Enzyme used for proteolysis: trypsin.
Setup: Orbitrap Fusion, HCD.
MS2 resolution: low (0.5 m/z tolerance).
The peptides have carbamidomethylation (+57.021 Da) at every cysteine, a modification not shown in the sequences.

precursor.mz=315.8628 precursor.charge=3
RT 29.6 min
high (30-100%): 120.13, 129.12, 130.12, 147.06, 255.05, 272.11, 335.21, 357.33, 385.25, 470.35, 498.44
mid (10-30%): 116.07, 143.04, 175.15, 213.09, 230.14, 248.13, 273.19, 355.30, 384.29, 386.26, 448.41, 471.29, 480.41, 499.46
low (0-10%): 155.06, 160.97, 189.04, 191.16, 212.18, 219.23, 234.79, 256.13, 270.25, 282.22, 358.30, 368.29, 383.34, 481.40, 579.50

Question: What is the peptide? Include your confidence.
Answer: {"DRLLISTK": "99%"}

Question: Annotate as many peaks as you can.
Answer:
129.12 → y1-18
130.12 → y1-17
147.06 → y1
230.14 → y2-18
248.13 → y2
272.11 → b2
335.21 → y3
357.33 → a3
368.29 → b3-17
385.25 → b3
386.26 → b3 M+1
448.41 → y4
498.44 → b4
499.46 → b4 M+1

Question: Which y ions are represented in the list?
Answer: y1, y2, y3 and y4.

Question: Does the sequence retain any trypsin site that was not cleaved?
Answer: Missed after R2; count 1.